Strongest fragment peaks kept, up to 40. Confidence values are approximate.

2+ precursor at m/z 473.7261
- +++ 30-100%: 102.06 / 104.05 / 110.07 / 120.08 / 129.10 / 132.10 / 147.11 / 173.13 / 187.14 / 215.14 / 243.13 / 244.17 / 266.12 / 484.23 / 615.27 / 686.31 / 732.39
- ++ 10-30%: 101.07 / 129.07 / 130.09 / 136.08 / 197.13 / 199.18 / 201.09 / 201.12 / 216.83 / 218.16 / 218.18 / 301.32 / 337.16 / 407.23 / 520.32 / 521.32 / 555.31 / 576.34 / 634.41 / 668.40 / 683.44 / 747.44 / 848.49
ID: HQAFMAEL - confident
Modified residues: none | Formula: C42H63N11O12S | Neutral mass: 945.438 Da | Specificity: one end was not made by the enzyme | Stretches of unproven order: H1-Q2
Peak labels: 101.07 [immonium Q], 102.06 [immonium E], 104.05 [immonium M], 110.07 [immonium H], 120.08 [immonium F], 132.10 [y1], 243.13 [y2-H2O], 266.12 [b2], 337.16 [b3], 484.23 [b4], 615.27 [b5], 686.31 [b6]

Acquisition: Organism(s): Mus musculus. Sample details: strain: C57BL/10J; extract: SDS lysate, MED FASP LysC and trypsin digest. Proteolysis: trypsin. Spectra were acquired by HCD fragmentation; the instrument was Q Exactive HF.